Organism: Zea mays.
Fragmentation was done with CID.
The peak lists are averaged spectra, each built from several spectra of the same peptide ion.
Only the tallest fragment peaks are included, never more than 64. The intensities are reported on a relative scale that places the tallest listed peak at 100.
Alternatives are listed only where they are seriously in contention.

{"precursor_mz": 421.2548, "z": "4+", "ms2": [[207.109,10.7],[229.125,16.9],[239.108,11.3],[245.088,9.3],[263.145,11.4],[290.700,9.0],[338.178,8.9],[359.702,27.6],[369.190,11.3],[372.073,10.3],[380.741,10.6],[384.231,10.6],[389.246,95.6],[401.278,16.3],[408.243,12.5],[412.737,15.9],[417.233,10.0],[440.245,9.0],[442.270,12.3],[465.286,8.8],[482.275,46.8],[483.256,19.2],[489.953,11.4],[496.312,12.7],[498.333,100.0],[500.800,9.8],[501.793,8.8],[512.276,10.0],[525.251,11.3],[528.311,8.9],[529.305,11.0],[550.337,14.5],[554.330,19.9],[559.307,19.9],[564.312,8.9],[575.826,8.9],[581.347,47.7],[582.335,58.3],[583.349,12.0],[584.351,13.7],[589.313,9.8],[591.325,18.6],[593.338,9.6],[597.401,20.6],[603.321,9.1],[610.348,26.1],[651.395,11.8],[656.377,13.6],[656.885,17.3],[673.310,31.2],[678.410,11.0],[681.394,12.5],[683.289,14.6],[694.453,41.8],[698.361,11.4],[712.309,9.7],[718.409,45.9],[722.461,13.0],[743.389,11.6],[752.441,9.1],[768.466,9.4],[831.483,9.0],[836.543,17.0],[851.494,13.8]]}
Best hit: TLRPGGVAVLHVAVHR 0.99
Chemical formula: C75H128N26O18
Calculated monoisotopic mass: 1680.9900 Da
Order not fixed by the main ion series: T1-L2, P4-G6, A13-R16
Peak identities: y6²⁺ at 359.702 | b9-H2O²⁺ at 417.233 | y4 at 482.275 | y14³⁺ at 489.953 | a6 at 554.330 | b6-H2O at 564.312 | y5 at 581.347 | b6 at 582.335 | b6 iso1 at 583.349 | y13²⁺ at 656.377 | y13²⁺ iso1 at 656.885 | b7 at 681.394 | y6 at 718.409 | b8 at 752.441 | y7 at 831.483 | b9 at 851.494